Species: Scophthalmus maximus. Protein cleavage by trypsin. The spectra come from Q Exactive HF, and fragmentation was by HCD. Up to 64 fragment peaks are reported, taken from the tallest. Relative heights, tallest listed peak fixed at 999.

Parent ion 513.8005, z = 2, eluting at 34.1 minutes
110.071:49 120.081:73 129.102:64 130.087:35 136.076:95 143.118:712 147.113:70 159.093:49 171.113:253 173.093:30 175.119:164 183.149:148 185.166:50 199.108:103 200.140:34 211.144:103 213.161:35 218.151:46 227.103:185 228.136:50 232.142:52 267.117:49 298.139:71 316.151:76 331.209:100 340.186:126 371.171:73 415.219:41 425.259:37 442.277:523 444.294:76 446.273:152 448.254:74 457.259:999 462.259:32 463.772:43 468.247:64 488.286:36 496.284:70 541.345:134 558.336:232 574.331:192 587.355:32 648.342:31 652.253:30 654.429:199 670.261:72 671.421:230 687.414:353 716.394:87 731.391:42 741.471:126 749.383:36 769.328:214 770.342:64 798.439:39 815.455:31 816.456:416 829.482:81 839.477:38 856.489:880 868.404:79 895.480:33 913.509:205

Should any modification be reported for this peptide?
No, none to report.

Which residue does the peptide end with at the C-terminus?
Arginine (R).

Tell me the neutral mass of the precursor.
The neutral mass is 1025.586 Da, from (m/z − 1.00728) × 2.

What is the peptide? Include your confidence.
LPELQSALR, 0.99

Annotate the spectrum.
* 175.12 = y1
* 446.27 = y4
* 574.33 = y5
* 687.41 = y6
* 816.46 = y7
* 913.51 = y8
* 457.26 = y8^2+
* 211.14 = b2
* 340.19 = b3
* 798.44 = y7-H2O
* 448.25 = y8-H2O^2+
* 183.15 = a2
* 468.25 = int PELQ
Looks chimeric with: AMEHSNVVINLVGR/3 at m/z 513.61, with y2 232.14, y3 331.21, y4 444.29, y5 558.34, b6 670.26, y6 671.42, b7 769.33